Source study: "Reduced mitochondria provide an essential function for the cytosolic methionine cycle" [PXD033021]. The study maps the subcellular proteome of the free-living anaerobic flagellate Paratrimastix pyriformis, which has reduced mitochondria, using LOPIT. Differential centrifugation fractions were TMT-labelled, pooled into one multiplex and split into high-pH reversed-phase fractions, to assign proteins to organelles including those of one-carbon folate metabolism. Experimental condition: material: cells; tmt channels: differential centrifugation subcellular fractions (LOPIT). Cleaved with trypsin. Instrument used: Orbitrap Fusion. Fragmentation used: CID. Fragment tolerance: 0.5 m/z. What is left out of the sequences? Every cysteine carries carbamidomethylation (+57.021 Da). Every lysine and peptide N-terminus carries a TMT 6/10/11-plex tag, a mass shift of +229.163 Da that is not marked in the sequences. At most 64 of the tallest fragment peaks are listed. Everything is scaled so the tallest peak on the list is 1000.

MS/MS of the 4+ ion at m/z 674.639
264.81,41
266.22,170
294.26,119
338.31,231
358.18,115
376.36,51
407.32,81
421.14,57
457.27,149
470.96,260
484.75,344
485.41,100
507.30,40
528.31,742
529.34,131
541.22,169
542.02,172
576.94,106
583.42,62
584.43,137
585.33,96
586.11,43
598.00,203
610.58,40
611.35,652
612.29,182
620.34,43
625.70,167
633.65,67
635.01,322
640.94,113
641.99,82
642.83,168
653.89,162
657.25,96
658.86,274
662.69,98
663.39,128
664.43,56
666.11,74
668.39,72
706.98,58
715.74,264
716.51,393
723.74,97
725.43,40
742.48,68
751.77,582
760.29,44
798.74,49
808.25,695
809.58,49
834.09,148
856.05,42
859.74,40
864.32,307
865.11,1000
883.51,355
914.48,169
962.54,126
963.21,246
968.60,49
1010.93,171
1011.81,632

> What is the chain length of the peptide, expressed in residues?
Residue count: 22.

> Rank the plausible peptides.
QVAM(+15.99)PPVLLAPIRPDIVHFVHT
P(correct): 98%

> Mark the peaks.
338.31 = b4^2 or y3-H2O, 358.18 = b1, 457.27 = b2, 484.75 = b7^2 or y8^2, 528.31 = b3, 529.34 = b3+i, 576.94 = y15^3, 706.98 = y12-H2O^2, 723.74 = y19^3, 742.48 = y13-H2O^2, 751.77 = y13^2, 808.25 = y14^2, 864.32 = y15^2, 962.54 = y17^2, 968.60 = b7

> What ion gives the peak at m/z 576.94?
m/z 576.94 is identified as y15^3, representing the last 15 residues (LLAPIRPDIVHFVHT), charge 3+.

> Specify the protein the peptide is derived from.
60S ribosomal protein L4-B (PAPYR_3199, A0ABQ8UQ40), residues 607 to 628.

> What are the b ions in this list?
b1, b2, b3 and b7.

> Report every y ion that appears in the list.
y13, y14, y15, y17 and y19.